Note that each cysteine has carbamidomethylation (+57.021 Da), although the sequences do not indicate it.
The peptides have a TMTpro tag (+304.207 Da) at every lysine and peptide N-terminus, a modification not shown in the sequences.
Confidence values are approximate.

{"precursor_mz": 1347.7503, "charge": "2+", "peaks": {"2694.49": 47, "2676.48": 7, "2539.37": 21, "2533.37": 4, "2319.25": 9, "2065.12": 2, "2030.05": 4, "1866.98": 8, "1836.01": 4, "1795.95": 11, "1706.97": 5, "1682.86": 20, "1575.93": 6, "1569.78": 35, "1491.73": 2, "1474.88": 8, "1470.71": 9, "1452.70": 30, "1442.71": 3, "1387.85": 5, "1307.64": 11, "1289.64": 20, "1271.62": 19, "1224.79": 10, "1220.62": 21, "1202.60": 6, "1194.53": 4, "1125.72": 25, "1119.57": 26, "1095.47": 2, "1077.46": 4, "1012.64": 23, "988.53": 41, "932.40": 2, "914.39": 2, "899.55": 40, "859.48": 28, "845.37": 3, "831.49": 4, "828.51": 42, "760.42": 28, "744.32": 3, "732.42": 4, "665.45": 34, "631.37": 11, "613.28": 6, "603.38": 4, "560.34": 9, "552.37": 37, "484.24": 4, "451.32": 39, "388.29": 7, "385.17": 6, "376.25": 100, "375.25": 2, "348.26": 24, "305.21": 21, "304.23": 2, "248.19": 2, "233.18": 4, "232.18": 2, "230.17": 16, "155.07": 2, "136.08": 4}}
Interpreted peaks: 451.32 is y1+ +K | 552.37 is y2+ +T | 665.45 is y3+ +L | 828.51 is y4+ +Y | 899.55 is y5+ +A | 1012.64 is y6+ +L | 1125.72 is y7+ +L | 1224.79 is y8+ +V | 1387.85 is y9+ +Y | 1474.88 is y10+ +S | 1575.93 is y11+ +T | 1706.97 is y12+ +M | 1836.01 is y13+ +E | 2319.25 is y18+ | 376.25 is b1+ +A | 560.34 is b3+ +PS | 631.37 is b4+ +A | 760.42 is b5+ +E | 859.48 is b6+ +V | 988.53 is b7+ +E | 1119.57 is b8+ +M | 1220.62 is b9+ +T | 1307.64 is b10+ +S | 1470.71 is b11+ +Y | 1569.78 is b12+ +V | 1682.86 is b13+ +L | 1795.95 is b14+ +L | 1866.98 is b15+ +A | 2030.05 is b16+ +Y | 1202.60 is b9-H2O+ | 1289.64 is b10-H2O+ | 1452.70 is b11-H2O+ | 348.26 is a1+ | 603.38 is a4+ | 732.42 is a5+ | 831.49 is a6+ | 1442.71 is a11+ | 2694.49 is parent+ | 385.17 is int. PSAE | 484.24 is int. PSAEV | 613.28 is int. PSAEVE | 136.08 is immonium Y | 305.21 is intact tag
Best match: APSAEVEMTSYVLLAYLTK (very strong)
Chemical formula: C111[13C]14H202N22[15N]4O36S | Calculated mass: 2693.4847 Da | Intensity explained: 88% | Bond coverage: 17 of 18 | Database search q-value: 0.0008 | Protein: Alpha-2-macroglobulin-like (LOC103050261, A0A9F5JDR1) | Position in protein: 958-976 | Taxon: Python bivittatus | Neutral mass: 2693.486 Da | Stretches of unproven order: P2-S3

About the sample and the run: The sample material stems from Python bivittatus. Recorded for this sample: material: heart ventricle tissue; mixed: pooled feeding timepoints (TMT multiplex). Digestion was done with trypsin. The data come from Q Exactive HF-X. Fragment peaks have been charge-reduced to 1+ wherever their charge could be determined.